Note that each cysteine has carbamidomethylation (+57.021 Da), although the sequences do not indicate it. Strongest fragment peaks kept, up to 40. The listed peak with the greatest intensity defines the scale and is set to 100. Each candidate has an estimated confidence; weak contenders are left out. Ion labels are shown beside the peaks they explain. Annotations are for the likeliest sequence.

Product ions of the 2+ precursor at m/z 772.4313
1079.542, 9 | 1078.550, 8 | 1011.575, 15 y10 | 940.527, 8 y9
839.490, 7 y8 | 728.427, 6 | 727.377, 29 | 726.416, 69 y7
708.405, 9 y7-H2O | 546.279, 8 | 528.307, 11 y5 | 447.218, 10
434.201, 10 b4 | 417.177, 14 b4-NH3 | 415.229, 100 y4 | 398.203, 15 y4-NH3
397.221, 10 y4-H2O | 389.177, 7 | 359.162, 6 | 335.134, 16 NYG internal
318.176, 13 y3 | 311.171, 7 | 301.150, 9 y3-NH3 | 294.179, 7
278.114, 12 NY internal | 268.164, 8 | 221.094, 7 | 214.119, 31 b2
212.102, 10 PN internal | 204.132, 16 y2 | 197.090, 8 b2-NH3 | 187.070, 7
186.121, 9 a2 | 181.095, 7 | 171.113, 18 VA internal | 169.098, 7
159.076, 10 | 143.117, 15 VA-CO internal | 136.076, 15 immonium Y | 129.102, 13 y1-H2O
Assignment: VNYGVATIPTLPNGK
Confidence: 0.99
Molecular formula: C70H114N18O21 | Backbone bonds with an ion: 10 of 14 | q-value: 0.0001 | Source protein: Maltooligosaccharide ABC transporter solute-binding lipoprotein (malX, P59213) | Residues: 284-298 | Neutral mass: 1542.848 Da | Residues whose order the peaks leave open: V1-N2, Y3-G4, P9-T10, G14-K15

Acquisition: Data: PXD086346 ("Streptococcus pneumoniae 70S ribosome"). This one is from Streptococcus pneumoniae TIGR4. The sample: strain: TIGR4; material: purified 70S ribosome; extract: in-gel trypsin digest, three gel slices. Digested with trypsin. Data were collected on Q Exactive HF.